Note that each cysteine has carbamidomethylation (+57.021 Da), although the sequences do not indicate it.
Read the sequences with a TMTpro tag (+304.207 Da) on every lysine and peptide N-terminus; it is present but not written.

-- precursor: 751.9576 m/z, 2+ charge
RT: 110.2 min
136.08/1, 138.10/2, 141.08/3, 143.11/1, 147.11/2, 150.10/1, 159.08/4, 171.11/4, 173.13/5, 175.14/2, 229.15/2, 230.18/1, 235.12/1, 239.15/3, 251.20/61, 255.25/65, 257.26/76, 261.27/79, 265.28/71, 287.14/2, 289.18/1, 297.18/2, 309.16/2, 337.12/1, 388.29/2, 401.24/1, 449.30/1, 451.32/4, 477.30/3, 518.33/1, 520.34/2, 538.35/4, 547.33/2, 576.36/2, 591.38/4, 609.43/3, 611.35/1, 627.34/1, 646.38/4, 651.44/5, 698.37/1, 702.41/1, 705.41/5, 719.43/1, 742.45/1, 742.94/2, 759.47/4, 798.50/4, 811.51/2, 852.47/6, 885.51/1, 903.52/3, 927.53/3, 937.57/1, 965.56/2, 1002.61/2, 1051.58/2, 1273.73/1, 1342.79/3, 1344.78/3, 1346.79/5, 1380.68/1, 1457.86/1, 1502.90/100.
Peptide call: TAVEFLSK
Match probability: 90%
PTMs: only the fixed ones; Precursor error: +0.3 ppm; Share of listed intensity explained: 24%; Bond coverage: 6 of 7; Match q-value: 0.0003; Neutral mass: 1501.901 Da
Fragment annotation: 449.30 (a2+), 451.32 (y1+), 477.30 (b2+), 520.34 (y2-H2O+), 538.35 (y2+), 576.36 (b3+), 651.44 (y3+), 705.41 (b4+), 742.94 (precursor-H2O++), 798.50 (y4+), 852.47 (b5+), 937.57 (a6+), 965.56 (b6+), 1502.90 (precursor+)

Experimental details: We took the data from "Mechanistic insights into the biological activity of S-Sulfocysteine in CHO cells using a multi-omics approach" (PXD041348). The biological material was derived from Cricetulus griseus. Sample conditions: run type: fraction series; strain: CHO-K1 GS; material: cells; extract: tryptic peptides, high pH reversed-phase fraction; fraction: fraction 3. Enzyme used for proteolysis: trypsin. The instrument used was timsTOF Pro.